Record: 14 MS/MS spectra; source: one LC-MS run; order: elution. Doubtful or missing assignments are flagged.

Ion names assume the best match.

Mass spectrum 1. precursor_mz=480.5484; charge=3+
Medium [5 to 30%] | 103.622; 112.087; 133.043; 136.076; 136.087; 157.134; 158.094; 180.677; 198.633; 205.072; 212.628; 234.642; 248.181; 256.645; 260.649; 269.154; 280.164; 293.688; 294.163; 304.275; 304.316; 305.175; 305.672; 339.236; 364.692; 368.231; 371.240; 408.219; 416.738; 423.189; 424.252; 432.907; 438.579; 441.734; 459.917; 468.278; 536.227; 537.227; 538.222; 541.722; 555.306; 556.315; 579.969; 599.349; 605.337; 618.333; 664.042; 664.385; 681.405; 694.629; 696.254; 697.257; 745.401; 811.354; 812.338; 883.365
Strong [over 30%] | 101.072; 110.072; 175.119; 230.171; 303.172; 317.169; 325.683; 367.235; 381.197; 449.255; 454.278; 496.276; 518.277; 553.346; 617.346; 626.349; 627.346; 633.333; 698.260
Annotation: nothing assigned
Plausible peptides: no peptide assigned

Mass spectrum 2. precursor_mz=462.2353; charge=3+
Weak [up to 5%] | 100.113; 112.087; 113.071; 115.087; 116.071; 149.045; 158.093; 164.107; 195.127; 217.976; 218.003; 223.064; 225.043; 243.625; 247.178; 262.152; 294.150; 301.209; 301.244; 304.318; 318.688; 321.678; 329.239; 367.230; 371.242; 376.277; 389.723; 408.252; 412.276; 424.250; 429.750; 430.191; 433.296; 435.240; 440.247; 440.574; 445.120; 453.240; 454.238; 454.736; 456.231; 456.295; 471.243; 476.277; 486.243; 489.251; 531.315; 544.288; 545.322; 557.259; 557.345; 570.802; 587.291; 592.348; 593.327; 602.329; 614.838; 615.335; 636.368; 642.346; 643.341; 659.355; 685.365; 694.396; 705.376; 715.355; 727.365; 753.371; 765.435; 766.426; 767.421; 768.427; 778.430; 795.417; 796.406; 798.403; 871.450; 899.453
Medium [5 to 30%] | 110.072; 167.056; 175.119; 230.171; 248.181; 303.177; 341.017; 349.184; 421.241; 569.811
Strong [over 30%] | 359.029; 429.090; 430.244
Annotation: nothing assigned
Plausible peptides: unassigned

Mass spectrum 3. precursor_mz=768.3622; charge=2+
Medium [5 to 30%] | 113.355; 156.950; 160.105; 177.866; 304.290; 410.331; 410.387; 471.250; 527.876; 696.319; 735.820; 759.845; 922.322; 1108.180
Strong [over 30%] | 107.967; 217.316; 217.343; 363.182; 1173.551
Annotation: nothing assigned
Plausible peptides: unknown

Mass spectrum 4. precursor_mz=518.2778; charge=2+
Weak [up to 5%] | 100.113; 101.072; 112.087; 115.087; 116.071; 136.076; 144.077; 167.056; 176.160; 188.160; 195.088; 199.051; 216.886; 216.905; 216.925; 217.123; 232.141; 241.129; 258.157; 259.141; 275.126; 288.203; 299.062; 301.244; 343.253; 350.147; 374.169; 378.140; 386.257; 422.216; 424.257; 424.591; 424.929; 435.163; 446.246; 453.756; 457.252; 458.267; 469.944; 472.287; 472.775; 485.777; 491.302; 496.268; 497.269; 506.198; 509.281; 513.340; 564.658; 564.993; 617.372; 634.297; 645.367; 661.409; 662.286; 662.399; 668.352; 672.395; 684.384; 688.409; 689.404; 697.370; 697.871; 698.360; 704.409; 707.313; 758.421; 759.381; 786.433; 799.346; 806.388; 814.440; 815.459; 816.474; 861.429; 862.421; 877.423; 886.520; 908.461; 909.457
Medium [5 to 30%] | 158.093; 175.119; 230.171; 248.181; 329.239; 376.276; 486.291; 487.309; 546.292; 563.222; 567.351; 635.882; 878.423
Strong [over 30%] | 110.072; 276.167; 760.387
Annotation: 112.087 -> R-NH3 immonium; 158.093 -> y1-NH3; 175.119 -> y1; 230.171 -> whole tag; 258.157 -> y2-H2O; 259.141 -> y2-NH3; 276.167 -> y2; 301.244 -> a1; 329.239 -> b1; 374.169 -> y3-NH3; 386.257 -> b2; 546.292 -> b3; 645.367 -> b4; 707.313 -> y6; 760.387 -> b5; 861.429 -> b6
Plausible peptides:
1. (tmt)-VGC(cam)VDTR (about even)

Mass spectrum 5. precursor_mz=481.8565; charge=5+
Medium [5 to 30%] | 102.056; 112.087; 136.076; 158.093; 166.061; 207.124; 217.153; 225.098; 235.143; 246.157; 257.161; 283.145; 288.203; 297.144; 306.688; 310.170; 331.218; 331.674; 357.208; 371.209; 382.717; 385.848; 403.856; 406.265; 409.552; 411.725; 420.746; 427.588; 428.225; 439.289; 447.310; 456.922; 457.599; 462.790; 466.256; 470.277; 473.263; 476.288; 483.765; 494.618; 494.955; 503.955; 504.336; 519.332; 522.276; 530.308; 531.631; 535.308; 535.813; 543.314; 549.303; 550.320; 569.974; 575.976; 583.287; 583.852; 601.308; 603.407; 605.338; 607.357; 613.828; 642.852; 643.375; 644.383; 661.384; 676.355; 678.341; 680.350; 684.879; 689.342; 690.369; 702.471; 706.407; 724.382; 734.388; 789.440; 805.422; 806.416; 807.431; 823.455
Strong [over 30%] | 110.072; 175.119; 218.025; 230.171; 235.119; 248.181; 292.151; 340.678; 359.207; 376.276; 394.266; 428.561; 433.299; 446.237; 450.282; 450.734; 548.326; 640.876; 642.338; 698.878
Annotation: nothing assigned
Plausible peptides: no reliable match

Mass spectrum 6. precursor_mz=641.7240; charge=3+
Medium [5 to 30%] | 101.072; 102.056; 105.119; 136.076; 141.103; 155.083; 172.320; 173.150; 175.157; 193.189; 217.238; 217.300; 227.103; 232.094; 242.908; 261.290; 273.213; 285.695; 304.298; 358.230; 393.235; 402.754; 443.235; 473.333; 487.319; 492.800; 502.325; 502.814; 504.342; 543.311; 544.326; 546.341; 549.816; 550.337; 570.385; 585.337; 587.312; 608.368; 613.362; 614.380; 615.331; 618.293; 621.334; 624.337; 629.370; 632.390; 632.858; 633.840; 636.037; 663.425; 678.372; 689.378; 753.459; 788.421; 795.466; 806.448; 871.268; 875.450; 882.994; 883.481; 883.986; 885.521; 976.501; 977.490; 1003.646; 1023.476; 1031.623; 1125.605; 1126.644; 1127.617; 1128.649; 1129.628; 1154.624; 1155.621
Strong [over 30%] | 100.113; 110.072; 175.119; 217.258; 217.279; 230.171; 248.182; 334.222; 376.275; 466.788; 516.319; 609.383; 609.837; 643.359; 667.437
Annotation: nothing assigned
Plausible peptides: unknown

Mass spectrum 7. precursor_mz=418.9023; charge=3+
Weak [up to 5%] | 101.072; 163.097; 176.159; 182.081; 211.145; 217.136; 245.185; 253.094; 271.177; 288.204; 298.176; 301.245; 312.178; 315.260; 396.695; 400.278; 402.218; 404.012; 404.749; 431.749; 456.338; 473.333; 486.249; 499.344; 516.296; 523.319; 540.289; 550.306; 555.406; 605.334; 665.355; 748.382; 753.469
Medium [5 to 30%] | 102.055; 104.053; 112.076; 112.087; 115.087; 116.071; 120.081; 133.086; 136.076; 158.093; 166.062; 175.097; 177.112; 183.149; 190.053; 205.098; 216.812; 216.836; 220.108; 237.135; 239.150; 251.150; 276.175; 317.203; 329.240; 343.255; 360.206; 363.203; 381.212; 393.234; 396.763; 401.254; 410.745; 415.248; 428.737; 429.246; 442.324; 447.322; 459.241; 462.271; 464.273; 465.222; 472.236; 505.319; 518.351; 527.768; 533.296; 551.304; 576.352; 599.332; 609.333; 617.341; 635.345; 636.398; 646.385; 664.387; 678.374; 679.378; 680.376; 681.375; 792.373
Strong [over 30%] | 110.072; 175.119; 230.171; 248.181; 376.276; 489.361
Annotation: nothing assigned
Plausible peptides: unassigned

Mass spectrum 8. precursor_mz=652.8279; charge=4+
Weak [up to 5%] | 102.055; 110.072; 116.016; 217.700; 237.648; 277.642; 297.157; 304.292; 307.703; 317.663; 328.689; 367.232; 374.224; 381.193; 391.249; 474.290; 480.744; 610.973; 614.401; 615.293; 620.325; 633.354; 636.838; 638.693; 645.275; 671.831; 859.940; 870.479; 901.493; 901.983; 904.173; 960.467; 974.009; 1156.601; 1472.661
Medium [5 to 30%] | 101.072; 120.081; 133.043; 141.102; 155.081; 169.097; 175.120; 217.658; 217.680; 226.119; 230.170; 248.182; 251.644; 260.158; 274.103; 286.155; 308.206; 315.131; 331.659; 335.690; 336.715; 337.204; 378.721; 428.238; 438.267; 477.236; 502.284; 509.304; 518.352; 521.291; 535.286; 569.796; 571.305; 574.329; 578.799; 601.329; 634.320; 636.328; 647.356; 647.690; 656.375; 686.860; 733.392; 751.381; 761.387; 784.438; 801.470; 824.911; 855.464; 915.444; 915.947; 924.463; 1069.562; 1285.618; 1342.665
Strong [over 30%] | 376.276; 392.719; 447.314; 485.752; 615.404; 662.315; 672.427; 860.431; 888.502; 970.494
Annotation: nothing assigned
Plausible peptides: unidentified

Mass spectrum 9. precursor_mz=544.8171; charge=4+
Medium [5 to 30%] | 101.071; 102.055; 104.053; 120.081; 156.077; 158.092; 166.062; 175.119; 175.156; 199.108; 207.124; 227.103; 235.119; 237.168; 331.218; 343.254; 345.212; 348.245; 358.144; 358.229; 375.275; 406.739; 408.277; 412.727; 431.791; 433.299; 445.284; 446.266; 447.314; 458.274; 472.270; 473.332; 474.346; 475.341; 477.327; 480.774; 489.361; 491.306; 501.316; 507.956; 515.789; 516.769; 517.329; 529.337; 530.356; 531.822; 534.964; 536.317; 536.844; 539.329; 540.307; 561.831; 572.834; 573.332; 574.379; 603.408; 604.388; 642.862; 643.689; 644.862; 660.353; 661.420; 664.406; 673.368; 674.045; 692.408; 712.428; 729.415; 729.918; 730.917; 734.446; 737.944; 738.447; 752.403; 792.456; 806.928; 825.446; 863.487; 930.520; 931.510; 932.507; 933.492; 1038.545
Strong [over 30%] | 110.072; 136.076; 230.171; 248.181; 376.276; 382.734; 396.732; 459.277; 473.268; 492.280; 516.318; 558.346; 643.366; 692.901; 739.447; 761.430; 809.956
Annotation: nothing assigned
Plausible peptides: unassigned

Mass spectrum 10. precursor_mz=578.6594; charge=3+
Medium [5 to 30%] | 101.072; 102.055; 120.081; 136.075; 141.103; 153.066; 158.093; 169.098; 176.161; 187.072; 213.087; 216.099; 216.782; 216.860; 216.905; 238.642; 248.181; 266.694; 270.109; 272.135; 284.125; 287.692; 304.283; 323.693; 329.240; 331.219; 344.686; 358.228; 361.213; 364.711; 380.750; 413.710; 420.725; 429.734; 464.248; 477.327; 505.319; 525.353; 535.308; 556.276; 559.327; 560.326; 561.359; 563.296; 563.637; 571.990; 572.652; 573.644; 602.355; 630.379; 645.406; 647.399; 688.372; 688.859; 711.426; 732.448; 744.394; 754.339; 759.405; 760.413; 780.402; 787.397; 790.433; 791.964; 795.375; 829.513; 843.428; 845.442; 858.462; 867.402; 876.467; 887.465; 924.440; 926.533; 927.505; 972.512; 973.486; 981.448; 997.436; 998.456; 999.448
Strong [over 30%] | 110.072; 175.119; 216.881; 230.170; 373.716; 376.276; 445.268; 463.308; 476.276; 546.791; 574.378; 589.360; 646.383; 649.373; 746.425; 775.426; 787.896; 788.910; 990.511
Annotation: 101.072 -> Q immonium; 102.055 -> E immonium; 230.170 -> whole tag; 266.694 -> y2++; 358.228 -> b1; 376.276 -> y1; 380.750 -> y4++; 445.268 -> y5++; 572.652 -> p-H2O+++; 602.355 -> b3; 630.379 -> y3-NH3; 647.399 -> y3; 845.442 -> b5
Plausible peptides:
1. (tmt)-QLMQDELDRK(tmt) (more likely than not)

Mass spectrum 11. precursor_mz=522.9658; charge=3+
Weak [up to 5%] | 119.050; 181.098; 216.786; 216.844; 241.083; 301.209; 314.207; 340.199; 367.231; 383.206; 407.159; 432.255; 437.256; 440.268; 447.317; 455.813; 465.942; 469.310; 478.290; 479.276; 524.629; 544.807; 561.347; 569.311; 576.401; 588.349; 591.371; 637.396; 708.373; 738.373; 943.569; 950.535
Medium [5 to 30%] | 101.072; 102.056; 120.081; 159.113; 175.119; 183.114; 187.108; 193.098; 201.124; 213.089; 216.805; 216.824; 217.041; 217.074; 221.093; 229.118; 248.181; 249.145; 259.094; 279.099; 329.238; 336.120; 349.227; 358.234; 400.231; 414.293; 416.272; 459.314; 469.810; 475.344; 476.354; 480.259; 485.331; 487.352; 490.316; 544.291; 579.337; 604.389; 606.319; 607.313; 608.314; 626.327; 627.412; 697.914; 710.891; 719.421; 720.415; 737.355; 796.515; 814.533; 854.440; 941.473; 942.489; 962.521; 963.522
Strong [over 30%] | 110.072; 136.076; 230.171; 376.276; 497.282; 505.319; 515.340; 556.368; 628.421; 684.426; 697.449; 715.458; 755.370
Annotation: nothing assigned
Plausible peptides: unknown
Seems to contain ions of: (tmt)-ALAAAGYDVEK(tmt)/3 at m/z 522.64, with 376.276 -> y1; 414.293 -> b2; 485.331 -> b3; 505.319 -> y2; 556.368 -> b4; 604.389 -> y3; 684.426 -> b6; 962.521 -> b8

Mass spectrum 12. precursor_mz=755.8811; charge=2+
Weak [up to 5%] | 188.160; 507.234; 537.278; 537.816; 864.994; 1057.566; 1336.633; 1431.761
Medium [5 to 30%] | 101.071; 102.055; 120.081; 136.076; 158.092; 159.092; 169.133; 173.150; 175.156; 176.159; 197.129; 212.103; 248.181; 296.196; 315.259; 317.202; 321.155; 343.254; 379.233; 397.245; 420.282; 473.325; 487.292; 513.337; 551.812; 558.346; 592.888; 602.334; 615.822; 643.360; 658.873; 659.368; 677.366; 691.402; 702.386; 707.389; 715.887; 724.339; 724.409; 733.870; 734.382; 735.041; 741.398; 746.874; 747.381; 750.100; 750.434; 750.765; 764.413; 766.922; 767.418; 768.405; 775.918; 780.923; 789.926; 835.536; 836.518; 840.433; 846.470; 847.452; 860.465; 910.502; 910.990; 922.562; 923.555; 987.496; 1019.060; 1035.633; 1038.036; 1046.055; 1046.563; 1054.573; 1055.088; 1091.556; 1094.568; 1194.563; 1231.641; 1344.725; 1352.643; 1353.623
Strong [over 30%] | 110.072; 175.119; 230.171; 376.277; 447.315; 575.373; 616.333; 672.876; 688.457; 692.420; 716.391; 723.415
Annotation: 120.081 -> F immonium; 136.076 -> Y immonium; 158.092 -> y1-NH3; 159.092 -> W immonium; 175.119 -> y1; 230.171 -> whole tag; 317.202 -> b1; 321.155 -> y2-NH3; 507.234 -> y3-NH3; 677.366 -> b5; 746.874 -> p-H2O++; 747.381 -> p-H2O++ M+1; 840.433 -> b6; 987.496 -> b7; 1194.563 -> y9; 1336.633 -> b9
Plausible peptides:
1. (tmt)-SSATTYFWYR (about even)

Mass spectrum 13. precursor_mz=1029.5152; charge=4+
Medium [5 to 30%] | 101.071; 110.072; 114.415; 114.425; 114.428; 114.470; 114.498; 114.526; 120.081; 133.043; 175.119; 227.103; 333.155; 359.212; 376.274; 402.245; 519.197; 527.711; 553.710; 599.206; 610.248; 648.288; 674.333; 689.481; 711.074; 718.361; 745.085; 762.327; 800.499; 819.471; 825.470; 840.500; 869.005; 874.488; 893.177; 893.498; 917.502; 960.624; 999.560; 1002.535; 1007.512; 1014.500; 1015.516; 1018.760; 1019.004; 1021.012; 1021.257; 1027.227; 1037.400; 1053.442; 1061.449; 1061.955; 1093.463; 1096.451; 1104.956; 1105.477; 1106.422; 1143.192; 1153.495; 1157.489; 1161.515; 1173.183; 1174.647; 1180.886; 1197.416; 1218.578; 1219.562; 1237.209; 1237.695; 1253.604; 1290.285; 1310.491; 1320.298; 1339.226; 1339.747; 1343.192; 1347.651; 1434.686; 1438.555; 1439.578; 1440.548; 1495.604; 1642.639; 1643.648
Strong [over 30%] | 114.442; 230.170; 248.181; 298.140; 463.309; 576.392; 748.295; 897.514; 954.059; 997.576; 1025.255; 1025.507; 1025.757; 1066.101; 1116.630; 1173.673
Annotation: nothing assigned
Plausible peptides: no reliable match

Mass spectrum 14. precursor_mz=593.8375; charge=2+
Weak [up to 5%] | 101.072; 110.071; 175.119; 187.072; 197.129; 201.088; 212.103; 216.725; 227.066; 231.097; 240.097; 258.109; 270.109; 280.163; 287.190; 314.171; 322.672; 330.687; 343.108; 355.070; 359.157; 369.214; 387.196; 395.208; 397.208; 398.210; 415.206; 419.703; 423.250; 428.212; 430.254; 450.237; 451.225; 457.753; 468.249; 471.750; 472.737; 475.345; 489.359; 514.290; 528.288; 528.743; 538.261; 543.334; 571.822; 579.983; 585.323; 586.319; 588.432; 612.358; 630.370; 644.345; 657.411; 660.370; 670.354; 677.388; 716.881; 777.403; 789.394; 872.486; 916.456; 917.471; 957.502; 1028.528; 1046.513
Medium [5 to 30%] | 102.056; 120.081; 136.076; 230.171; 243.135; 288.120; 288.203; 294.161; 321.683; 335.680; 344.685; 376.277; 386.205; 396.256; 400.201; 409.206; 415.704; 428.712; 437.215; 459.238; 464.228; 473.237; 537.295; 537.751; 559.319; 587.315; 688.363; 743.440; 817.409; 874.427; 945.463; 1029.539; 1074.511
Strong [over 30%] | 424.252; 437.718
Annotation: nothing assigned
Plausible peptides: none found

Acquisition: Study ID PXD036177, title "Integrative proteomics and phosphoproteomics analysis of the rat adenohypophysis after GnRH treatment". Material from Rattus norvegicus was analysed. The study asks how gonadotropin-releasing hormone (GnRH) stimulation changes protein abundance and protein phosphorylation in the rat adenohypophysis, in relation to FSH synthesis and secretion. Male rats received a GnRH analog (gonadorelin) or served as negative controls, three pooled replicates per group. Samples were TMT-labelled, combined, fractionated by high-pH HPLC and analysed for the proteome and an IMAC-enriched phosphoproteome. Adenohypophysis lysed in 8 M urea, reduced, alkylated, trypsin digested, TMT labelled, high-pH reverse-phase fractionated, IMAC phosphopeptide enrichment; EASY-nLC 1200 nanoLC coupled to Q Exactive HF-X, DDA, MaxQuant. Recorded for this sample: material: adenohypophysis; multiplexed conditions: negative control and GnRH (gonadorelin) treated. The sample was digested using trypsin. MS2 fragmentation method: HCD.